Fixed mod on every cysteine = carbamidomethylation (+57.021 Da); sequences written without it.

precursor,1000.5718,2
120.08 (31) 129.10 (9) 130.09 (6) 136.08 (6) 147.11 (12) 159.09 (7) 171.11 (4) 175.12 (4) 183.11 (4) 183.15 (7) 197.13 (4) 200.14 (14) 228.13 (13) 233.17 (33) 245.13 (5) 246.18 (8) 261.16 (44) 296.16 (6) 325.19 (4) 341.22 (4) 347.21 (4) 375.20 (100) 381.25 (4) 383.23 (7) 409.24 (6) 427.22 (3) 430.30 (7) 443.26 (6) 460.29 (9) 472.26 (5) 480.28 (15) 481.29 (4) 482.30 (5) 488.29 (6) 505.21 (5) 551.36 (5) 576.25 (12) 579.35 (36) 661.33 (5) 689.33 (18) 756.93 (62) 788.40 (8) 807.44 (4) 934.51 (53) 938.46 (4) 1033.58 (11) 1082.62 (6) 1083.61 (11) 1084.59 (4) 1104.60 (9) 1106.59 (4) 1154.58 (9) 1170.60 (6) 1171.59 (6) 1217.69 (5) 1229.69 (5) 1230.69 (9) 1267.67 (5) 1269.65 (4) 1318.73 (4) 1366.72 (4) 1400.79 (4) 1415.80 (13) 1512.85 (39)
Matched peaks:
y1	147.11
y2	246.18
y4	430.30
y8	934.51
y9	1033.58
y10	1104.60
y11	1217.69
y13	1415.80
y14	1512.85
y14²⁺	756.93
b2	261.16
b3	375.20
b4	488.29
y1-H2O	129.10
y1-NH3	130.09
a2	233.17
a3	347.21
a4	460.29
int AV	171.11
int VP	197.13
int LN-CO	200.14
int LN	228.13
int PPT	296.16
int NLP	325.19
int LNL	341.22
int LAVP	381.25
int PTLA	383.23
int LPPT	409.24
int PPTLA	480.28
int PTLAV	482.30
int PMFE	505.21
int PMFEA	576.25
int PPTLAV	579.35
int PMFEAL	689.33
F immonium	120.08
Top candidate: FLNLPPTLAVPMFEALVK (confidence 0.99)
Modified residues: none
Elemental formula: C97H154N20O23S
Theoretical neutral mass: 1999.1216 Da
Explained intensity: 80%
Bond coverage: 11 of 17
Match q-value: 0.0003
Observed mass: 1999.129 Da

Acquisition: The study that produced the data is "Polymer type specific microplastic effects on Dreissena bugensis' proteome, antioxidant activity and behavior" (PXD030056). Biological source: Dreissena rostriformis bugensis. Quagga mussels (Dreissena bugensis) were exposed for nine days to microplastic particles of polyamide, polyethylene terephthalate, polystyrene or polylactic acid, or to ground mussel shell as a natural particle control. Behaviour, antioxidant enzyme activity and the digestive gland proteome were compared between exposure groups. Sample details: material: digestive gland. The proteins were cleaved with trypsin. Instrument for these spectra: Q Exactive HF-X.